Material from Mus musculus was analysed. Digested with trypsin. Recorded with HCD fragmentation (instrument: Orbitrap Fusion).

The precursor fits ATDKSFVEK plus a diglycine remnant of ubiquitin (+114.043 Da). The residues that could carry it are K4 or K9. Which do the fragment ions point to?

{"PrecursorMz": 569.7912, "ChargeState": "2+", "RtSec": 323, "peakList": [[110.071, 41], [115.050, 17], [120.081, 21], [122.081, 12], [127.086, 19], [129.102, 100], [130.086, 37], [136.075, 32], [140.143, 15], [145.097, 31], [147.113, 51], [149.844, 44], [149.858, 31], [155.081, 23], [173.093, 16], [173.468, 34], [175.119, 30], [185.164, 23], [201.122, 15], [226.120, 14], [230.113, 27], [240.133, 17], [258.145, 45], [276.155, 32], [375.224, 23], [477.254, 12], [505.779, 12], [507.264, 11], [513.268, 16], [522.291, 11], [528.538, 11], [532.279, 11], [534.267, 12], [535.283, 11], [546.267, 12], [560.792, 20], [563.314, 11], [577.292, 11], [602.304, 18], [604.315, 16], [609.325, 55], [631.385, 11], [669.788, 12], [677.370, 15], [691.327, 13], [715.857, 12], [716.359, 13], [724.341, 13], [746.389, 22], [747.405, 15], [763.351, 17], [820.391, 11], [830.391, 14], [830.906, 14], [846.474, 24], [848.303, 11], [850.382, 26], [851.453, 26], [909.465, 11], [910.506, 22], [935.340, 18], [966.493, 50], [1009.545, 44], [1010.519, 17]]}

A modification at K4 accounts for y1 at 147.113, y2 at 276.155 and y5 at 609.325, whereas one at K9 does not. The modification is placed on K4, which gives ATDK[+114.0429]SFVEK.

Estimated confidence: 99%
Ion assignments:
129.102	y1-18
609.325	y5
147.113	y1
966.493	y7
258.145	y2-18
130.086	y1-17
276.155	y2
145.097	a2
851.453	y6
375.224	y3
155.081	b2-18
120.081	F immonium
560.792	prec-18^2+
173.093	b2
534.267	y8^2+
522.291	y4